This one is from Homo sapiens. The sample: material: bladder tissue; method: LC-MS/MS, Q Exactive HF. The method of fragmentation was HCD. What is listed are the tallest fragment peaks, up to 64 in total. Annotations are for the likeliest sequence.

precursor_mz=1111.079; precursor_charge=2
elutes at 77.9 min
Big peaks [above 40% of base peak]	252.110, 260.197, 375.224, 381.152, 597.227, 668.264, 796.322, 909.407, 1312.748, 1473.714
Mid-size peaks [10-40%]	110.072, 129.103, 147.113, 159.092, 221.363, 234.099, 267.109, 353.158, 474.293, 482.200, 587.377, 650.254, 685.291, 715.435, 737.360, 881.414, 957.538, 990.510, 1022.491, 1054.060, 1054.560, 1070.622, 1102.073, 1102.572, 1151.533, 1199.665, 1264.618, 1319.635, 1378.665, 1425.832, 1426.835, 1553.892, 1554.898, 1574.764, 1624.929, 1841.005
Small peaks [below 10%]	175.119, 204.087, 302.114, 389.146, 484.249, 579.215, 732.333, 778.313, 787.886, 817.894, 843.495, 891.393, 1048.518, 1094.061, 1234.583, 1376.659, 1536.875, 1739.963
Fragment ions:
ion	m/z
y1	147.113
y2	260.197
y3	375.224
y4	474.293
y5	587.377
y6	715.435
y7	843.495
y8	957.538
y9	1070.622
y10	1199.665
y11	1312.748
y12	1425.832
y13	1553.892
y14	1624.929
y15	1739.963
y16	1841.005
y18²⁺	1054.060
b3	252.110
b4	381.152
b5	482.200
b6	597.227
b7	668.264
b8	796.322
b9	909.407
b10	1022.491
b11	1151.533
b12	1264.618
b13	1378.665
b15²⁺	817.894
y1-H2O	129.103
y13-NH3	1536.875
b3-H2O	234.099
b6-H2O	579.215
b7-H2O	650.254
b8-H2O	778.313
b9-H2O	891.393
a4	353.158
a9	881.414
parent-H2O²⁺	1102.073
parent-NH3²⁺	1102.572
HE internal	267.109
LNQQ internal	484.249
imm. H	110.072
y18²⁺ isotope	1054.560
y12 isotope	1426.835
y13 isotope	1554.898
Match: GGHETDAQILELNQQLVDLK
Assignment confidence: very high, 99%
Formula: C95H157N27O34; Theoretical neutral mass: 2220.1386 Da; Explained intensity: 80%; Source protein: Microtubule-associated protein RP/EB family member 3 (MAPRE3, Q9UPY8); Location: 194-213; Protein's organism: Homo sapiens; Neutral mass: 2220.143 Da